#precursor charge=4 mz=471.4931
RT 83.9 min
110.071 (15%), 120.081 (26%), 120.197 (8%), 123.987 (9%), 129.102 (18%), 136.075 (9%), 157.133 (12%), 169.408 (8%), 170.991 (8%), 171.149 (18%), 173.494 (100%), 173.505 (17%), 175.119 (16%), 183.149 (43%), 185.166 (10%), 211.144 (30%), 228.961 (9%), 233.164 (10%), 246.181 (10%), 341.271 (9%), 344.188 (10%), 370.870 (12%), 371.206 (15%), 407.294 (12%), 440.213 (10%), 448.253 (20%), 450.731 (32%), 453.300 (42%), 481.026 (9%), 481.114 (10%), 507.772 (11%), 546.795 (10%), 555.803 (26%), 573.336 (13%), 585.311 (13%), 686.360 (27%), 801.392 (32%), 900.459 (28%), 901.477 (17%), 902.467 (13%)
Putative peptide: ETNLDSLPLVDTHSK[Carboxymethyl]R, tentative, 40% / something else, tentative, 60%
Precursor neutral mass: 1881.943 Da
What each peak is:
110.071 (15%) [Imm-H], 120.081 (26%) [?], 120.197 (8%) [?], 123.987 (9%) [?], 129.102 (18%) [?], 136.075 (9%) [?], 157.133 (12%) [?], 169.408 (8%) [?], 170.991 (8%) [?], 171.149 (18%) [?], 173.494 (100%) [?], 173.505 (17%) [?], 175.119 (16%) [y1], 183.149 (43%) [?], 185.166 (10%) [?], 211.144 (30%) [?], 228.961 (9%) [?], 233.164 (10%) [?], 246.181 (10%) [?], 341.271 (9%) [?], 344.188 (10%) [y2-NH3], 370.870 (12%) [y9+++], 371.206 (15%) [y9+++ isotope], 407.294 (12%) [?], 440.213 (10%) [b4-H2O], 448.253 (20%) [y3], 450.731 (32%) [y7++], 453.300 (42%) [?], 481.026 (9%) [?], 481.114 (10%) [?], 507.772 (11%) [?], 546.795 (10%) [y9-H2O++], 555.803 (26%) [y9++], 573.336 (13%) [?], 585.311 (13%) [y4], 686.360 (27%) [y5], 801.392 (32%) [y6], 900.459 (28%) [y7], 901.477 (17%) [?], 902.467 (13%) [?]

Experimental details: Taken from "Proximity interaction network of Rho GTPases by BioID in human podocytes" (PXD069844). Organism(s): Homo sapiens. Sample conditions: material: immortalized podocytes, streptavidin pulldown. Protease: trypsin. Recorded on Orbitrap Fusion.